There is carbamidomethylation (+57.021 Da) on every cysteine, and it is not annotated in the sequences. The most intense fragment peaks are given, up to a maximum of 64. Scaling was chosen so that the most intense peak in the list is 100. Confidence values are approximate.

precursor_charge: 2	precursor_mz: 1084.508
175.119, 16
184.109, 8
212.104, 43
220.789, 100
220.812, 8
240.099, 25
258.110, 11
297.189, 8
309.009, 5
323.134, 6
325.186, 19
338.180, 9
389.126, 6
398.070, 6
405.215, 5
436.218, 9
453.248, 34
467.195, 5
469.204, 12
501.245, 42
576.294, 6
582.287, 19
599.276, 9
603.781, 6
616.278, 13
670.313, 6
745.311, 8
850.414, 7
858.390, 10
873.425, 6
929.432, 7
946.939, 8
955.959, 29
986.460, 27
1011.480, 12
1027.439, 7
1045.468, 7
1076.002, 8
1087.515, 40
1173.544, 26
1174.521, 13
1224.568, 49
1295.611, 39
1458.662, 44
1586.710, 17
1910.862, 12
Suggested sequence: [Acetyl]-SQPNLQYAHTGAIEDYYR
How sure: very high
Formula: C96H138N26O32; Monoisotopic mass: 2166.9970 Da; Cleavages seen: 15 of 17; Source protein: Photosensitized INA-labeled protein PHIL1 (BN1205_076060, A0A0F7V159); Location: 2-19
Peak labels:
* 1224.568 = y10+
* 1458.662 = y12+
* 212.104 = int. PN
* 501.245 = y3+
* 1087.515 = y9+
* 1295.611 = y11+
* 453.248 = int. QPNL
* 955.959 = y16++
* 986.460 = y8+
* 240.099 = b2-H2O+
* 325.186 = int. PNL
* 582.287 = b5+
* 1586.710 = y13+
* 175.119 = y1+
* 616.278 = y4+
* 1011.480 = y17-NH3++
* 469.204 = b4+
* 258.110 = b2+
* 858.390 = y6+
* 338.180 = y2+
* 745.311 = y5+
* 946.939 = y16-H2O++
* 184.109 = int. PN-CO
* 1076.002 = parent-NH3++
* 850.414 = y14++
* 929.432 = y7+
* 873.425 = b7+
* 603.781 = y10-H2O++
* 405.215 = int. LQY

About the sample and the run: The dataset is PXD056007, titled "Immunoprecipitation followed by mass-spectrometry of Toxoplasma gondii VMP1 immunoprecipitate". Species of origin: Toxoplasma gondii RH. Enzyme: trypsin. Instrument used: Q Exactive HF. Fragmentation used: HCD.